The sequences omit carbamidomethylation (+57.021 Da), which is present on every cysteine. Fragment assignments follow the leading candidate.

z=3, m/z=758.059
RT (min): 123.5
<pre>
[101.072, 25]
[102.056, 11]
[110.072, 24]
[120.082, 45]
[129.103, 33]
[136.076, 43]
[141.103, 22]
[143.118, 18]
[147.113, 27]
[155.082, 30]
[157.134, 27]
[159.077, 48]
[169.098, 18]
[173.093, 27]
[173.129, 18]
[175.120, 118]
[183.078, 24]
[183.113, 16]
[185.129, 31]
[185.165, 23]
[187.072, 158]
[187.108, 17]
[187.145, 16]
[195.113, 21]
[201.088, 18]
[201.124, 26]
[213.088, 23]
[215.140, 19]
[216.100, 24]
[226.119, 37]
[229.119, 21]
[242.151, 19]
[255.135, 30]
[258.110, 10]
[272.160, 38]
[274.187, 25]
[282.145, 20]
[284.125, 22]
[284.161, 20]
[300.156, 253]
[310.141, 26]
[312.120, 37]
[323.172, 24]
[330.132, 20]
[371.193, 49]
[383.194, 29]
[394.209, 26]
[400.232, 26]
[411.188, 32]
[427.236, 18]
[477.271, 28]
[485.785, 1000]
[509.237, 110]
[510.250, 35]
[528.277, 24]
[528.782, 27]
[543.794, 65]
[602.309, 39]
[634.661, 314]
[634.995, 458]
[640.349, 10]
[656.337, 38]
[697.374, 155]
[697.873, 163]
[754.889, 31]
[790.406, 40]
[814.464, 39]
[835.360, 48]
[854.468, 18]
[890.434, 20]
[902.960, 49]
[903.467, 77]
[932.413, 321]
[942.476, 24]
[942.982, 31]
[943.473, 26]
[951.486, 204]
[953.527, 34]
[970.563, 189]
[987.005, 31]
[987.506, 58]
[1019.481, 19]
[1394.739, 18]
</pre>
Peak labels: y1+ +R (175.120), y3+ +PQ (400.232), y8+ (970.563), y8++ (485.785), y11++ +PPD (640.349), y13++ +GG (697.374), y14++ +N[+0.9840] (754.889), y15++ +A (790.406), y17++ +PQ (902.960), y18++ +P (951.486), y19++ +A (987.005), b2+ +DA (187.072), b3+ +L (300.156), b4+ +A (371.193), y8-NH3+ (953.527), y8-NH3++ (477.271), y18-H2O++ (942.476), y18-NH3++ (942.982), b3-H2O+ (282.145), a2+ (159.077), a3+ (272.160), AP-CO internal (141.103), GP internal (155.082), AL-CO internal (157.134), AP internal (169.098), AL internal (185.129), PP internal (195.113), PD internal (213.088), PQ internal (226.119), PPD internal (310.141), PPQ internal (323.172), APPQ internal (394.209), PPQAN[+0.9840] internal (509.237), immonium Q (101.072), immonium F (120.082), y13++ isotope (697.873), y17++ isotope (903.467), y19++ isotope (987.506)
Best candidate: DALAPPQAN[+0.9840]GGPPDPGFLRPQR
Estimated probability: 99%
Modified residues: deamidation on N9
Formula: C100H154N30O31
Monoisotopic mass: 2271.1396 Da
Cleavages seen: 11 of 21
Source protein: Myotubularin-related protein 5 (SBF1, O95248)
Location: 1303-1324
Taxon: Homo sapiens
Measured neutral mass: 2271.155 Da

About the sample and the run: Taxonomy: Homo sapiens. Experimental condition: method: Q Exactive, LC-MS/MS. Protein cleavage by trypsin. Which fragmentation method? HCD.